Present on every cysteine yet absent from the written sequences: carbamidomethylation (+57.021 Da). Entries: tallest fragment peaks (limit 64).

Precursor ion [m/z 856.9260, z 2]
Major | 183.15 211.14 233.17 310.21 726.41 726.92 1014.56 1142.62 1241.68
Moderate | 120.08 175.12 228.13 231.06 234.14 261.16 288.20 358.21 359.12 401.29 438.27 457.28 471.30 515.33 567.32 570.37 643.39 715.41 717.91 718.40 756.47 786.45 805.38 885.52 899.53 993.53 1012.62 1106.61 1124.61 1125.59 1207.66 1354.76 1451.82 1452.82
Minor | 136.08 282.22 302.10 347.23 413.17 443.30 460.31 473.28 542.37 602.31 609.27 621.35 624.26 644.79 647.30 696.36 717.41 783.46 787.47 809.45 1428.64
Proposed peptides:
* DDAGFTIDEFAALLSK: good, 90%
Modified residues: none
Precursor mass error: +4.1 ppm
Explained intensity: 10%
Backbone bonds with an ion: 9 of 15
Termini: one end was not made by the enzyme
What each peak is: 120.08 is immonium F, 231.06 is b2, 234.14 is y2, 302.10 is b3, 347.23 is y3, 359.12 is b4, 460.31 is y4, 993.53 is y9, 1106.61 is y10, 1207.66 is y11

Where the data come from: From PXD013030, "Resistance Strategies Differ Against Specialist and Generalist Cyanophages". Recorded for this sample: organism: Synechococcus; treatment: cyanophage infection. Peptides were generated by digestion with trypsin. MS instrument: Q Exactive | fragmentation: HCD.